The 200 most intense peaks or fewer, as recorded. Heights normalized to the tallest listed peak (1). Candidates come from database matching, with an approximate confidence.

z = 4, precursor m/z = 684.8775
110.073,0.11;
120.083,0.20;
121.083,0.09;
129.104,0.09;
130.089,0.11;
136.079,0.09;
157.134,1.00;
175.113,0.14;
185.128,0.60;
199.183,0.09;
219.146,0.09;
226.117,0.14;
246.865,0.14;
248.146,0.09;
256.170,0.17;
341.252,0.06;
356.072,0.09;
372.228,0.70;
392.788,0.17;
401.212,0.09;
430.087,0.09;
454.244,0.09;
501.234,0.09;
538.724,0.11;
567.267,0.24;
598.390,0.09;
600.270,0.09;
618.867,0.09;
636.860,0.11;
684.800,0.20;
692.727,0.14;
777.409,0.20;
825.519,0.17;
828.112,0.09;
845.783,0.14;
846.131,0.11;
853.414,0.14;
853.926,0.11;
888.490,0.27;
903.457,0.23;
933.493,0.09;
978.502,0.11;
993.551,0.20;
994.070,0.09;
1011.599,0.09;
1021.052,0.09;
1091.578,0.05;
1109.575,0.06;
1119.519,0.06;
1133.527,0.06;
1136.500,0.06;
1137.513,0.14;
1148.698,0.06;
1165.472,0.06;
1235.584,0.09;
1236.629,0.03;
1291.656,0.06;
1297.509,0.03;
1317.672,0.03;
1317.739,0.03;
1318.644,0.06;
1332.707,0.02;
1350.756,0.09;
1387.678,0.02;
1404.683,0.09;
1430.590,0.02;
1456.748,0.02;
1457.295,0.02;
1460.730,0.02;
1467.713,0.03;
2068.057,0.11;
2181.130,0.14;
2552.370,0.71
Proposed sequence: AIAIMNHPIPNTIDSHSVQVILPQK (0.90)
Precursor mass error: +0.6 ppm
Share of listed intensity explained: 45%
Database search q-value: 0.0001
Protein match: Guanosine nucleotide diphosphate dissociation inhibitor (CEY00_Acc01967, A0A2R6RXT6)
Location: 301-325
What each peak is:
110.073,imm. H
129.104,y1-H2O
130.089,y1-NH3
157.134,a2
185.128,b2
256.170,b3
372.228,y3
598.390,y5
825.519,y7
888.490,y16^2
993.551,y18^2
1148.698,y10
1332.707,y12-H2O
1350.756,y12
2552.370,y23

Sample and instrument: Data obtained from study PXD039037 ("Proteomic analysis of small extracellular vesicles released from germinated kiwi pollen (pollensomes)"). The sample comes from Actinidia chinensis. Recorded for this sample: material: extracellular vesicles from pollen; treatment: germinated pollen; medium: germination medium (10% sucrose, boric acid, calcium nitrate). Digested with trypsin. Instrument: TripleTOF 6600.